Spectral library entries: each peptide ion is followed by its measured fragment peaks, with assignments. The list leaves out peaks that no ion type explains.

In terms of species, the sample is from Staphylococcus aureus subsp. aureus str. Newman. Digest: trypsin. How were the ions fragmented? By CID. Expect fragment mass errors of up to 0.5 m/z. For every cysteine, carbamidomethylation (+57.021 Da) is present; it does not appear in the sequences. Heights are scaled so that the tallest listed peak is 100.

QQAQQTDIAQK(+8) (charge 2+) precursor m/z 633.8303
311.14(3) b3-NH3
354.27(5) y3
439.22(2) b4-NH3
467.30(3) y4
567.34(4) b5-NH3
582.47(4) y5
624.87(100) parent-H2O++
683.49(8) y6
794.56(4) y7-NH3
811.57(7) y7
896.60(2) b8-NH3
967.47(2) b9-NH3
1010.71(4) y9
Confidence: 99%

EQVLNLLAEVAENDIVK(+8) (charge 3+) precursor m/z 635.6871
439.52(13) y8-H2O++
441.42(15) b8++
448.37(15) y8++
505.99(32) b9++
546.39(15) b10-H2O++
555.49(30) b10++
581.91(17) b11-H2O++
596.37(42) y5
697.45(30) b6
725.50(75) y6
774.96(19) y14++
793.53(18) b7-NH3
796.56(100) y7
810.62(19) b7
826.49(29) b15++
867.24(28) b16-H2O++
875.94(51) b16++
881.73(15) b8
895.61(33) y8
992.65(23) b9-H2O
1010.60(66) b9
Confidence: 99%